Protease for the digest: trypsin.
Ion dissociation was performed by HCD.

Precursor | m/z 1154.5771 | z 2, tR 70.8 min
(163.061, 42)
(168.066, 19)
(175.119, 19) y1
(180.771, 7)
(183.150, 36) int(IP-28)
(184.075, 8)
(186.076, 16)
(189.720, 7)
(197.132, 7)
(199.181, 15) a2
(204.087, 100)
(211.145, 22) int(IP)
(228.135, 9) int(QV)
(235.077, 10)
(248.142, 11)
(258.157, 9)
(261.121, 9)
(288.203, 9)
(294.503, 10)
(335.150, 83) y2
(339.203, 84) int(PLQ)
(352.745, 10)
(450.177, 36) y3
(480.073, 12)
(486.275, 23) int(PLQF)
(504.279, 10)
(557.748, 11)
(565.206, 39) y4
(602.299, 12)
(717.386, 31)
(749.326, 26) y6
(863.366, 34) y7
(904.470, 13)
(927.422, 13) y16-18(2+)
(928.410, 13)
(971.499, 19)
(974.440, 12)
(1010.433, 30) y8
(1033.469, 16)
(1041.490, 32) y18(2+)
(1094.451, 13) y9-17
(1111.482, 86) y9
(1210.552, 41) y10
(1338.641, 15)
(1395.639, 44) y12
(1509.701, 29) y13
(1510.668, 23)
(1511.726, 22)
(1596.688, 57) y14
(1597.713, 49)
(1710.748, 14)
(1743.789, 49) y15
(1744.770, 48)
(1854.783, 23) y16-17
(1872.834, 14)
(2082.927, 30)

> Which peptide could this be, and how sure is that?
LIPLQFSNGQVTFNALDDC[Carbamidomethyl]R [secure]

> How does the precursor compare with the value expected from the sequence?
The deviation from the calculated m/z of 1154.5732 is +3.4 ppm.

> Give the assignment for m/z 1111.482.
m/z 1111.482 is y9: the last 9 residues (TFNALDDCR), charge 1+.

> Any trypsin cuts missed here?
There are none.

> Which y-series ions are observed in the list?
y1, y2, y3, y4, y6, y7, y8, y9, y10, y12, y13, y14, y15 and y18.